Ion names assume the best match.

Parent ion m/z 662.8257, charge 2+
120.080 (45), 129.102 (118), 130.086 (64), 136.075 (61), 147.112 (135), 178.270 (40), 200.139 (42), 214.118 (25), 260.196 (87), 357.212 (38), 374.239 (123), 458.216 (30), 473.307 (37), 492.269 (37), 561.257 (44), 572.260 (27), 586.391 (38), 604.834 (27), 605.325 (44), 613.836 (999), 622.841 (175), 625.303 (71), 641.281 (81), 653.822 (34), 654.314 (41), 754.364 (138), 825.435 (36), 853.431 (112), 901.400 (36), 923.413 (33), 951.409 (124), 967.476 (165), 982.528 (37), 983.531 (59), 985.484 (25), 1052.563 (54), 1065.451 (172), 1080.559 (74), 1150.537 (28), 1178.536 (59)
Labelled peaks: 129.102 = y1-H2O | 130.086 = y1-NH3 | 147.112 = y1 | 214.118 = int. VN | 260.196 = y2 | 357.212 = y3-NH3 | 374.239 = y3 | 458.216 = b3 | 473.307 = y4 | 572.260 = b4 | 586.391 = y5 | 613.836 = parent-H3PO4++ | 641.281 = b5-H3PO4 | 653.822 = parent-H2O++ | 654.314 = parent-NH3++ | 754.364 = b6-H3PO4 | 853.431 = b7-H3PO4 | 923.413 = a7 | 951.409 = b7 | 967.476 = b8-H3PO4 | 1065.451 = b8 | 1080.559 = b9-H3PO4 | 1150.537 = a9 | 1178.536 = b9
Possible sequences:
#1 (ac)-MQRNS(ph)LVNIK, probability 0.99
Formula: C52H94N17O19PS
Error: -0.1 ppm
Matched intensity: 77%
Cleavages seen: 7 of 9
Measured neutral mass: 1323.637 Da
Order taken from the database: M1-R3

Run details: Species listed for the study: Saccharomyces cerevisiae and Homo sapiens. Recorded on Orbitrap Fusion Lumos.